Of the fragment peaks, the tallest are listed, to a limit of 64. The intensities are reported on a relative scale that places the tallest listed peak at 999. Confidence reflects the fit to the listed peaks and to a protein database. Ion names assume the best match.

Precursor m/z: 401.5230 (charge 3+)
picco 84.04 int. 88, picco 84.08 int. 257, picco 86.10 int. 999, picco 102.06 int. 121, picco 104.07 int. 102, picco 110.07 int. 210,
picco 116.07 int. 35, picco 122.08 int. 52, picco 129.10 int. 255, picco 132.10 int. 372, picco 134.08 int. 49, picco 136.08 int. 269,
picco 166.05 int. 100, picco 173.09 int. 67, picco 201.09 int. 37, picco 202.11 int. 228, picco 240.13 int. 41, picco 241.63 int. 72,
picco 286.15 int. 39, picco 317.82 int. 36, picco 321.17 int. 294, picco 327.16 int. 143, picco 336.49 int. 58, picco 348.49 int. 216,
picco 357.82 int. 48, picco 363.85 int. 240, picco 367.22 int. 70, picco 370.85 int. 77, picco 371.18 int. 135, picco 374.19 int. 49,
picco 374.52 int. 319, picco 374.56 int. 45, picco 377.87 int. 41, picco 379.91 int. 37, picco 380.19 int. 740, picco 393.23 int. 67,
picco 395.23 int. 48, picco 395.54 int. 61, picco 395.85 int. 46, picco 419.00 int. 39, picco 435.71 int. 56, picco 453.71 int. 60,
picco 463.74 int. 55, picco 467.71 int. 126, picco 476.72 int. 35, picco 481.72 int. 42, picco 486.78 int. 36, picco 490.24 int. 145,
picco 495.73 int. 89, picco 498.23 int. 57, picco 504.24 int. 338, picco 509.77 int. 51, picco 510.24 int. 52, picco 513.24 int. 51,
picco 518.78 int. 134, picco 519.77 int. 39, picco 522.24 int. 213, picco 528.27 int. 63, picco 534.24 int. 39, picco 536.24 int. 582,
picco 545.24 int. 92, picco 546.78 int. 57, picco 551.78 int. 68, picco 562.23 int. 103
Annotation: 84.04 [Imm-E-H2O], 86.10 [Imm-L/I], 102.06 [Imm-E], 110.07 [Imm-H], 132.10 [y1], 286.15 [ER internal], 321.17 [y5++], 380.19 [y3-H2O], 463.74 [y7++], 467.71 [b7++], 498.23 [b4-CH4SO], 510.24 [SREH internal], 528.27 [y8++], 536.24 [b8++], 562.23 [b4]
Best candidate: M(ox)ERESREHL (confident, 99%)
PTMs: oxidation on M1; Bond coverage: 5 of 8; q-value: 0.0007; Protein match: Cell division cycle 5-like protein (CDC5L, Q99459); Taxon: Homo sapiens; Observed mass: 1201.547 Da; Stretches of unproven order: R3-E4, S5-E7

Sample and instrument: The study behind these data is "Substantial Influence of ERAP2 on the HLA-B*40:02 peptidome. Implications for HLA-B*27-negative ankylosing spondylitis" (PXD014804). The sample was sourced from Homo sapiens. The sample: strain: HMy2.C1R transfected with HLA-B*40:02; material: B lymphoblastoid cells; extract: HLA class I-bound peptides (W6/32 immunoaffinity, acid elution). Digestion enzyme: none used. Note that the data were acquired on Q Exactive with HCD fragmentation.